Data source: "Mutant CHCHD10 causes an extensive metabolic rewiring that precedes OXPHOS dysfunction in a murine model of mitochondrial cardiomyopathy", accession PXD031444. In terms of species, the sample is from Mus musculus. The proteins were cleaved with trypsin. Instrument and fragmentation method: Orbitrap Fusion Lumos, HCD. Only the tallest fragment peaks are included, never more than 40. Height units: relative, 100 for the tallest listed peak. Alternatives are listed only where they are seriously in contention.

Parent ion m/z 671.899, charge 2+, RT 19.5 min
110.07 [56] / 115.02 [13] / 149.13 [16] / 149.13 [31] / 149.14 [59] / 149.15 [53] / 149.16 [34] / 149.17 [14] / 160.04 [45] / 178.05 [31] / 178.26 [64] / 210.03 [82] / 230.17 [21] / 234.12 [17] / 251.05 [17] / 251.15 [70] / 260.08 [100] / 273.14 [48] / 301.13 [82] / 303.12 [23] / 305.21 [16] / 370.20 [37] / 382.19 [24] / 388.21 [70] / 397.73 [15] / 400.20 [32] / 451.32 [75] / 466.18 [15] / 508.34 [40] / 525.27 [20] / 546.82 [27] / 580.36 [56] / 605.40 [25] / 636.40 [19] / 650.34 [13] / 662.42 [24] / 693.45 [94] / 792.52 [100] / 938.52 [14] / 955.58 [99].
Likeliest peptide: IHHYVIEK(tmtpro)
Confidence: 0.90
Formula: C57[13C]7H100N14[15N]2O15; Calculated monoisotopic mass: 1341.7730 Da; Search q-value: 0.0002; Protein match: Titin (Ttn, A2ASS6); Species: Mus musculus; Neutral mass: 1341.783 Da; Stretches of unproven order: I1-H2
Ions assigned:
110.07 [56] [immonium H] / 115.02 [13] [?] / 149.13 [16] [?] / 149.13 [31] [?] / 149.14 [59] [?] / 149.15 [53] [?] / 149.16 [34] [?] / 149.17 [14] [?] / 160.04 [45] [?] / 178.05 [31] [?] / 178.26 [64] [?] / 210.03 [82] [?] / 230.17 [21] [?] / 234.12 [17] [?] / 251.05 [17] [?] / 251.15 [70] [b2] / 260.08 [100] [?] / 273.14 [48] [HY-CO internal] / 301.13 [82] [HY internal] / 303.12 [23] [?] / 305.21 [16] [tag ion] / 370.20 [37] [b3-H2O] / 382.19 [24] [?] / 388.21 [70] [b3] / 397.73 [15] [?] / 400.20 [32] [HYV internal] / 451.32 [75] [y1] / 466.18 [15] [?] / 508.34 [40] [?] / 525.27 [20] [?] / 546.82 [27] [y6(2+)] / 580.36 [56] [y2] / 605.40 [25] [?] / 636.40 [19] [?] / 650.34 [13] [b5] / 662.42 [24] [?] / 693.45 [94] [y3] / 792.52 [100] [y4] / 938.52 [14] [?] / 955.58 [99] [y5].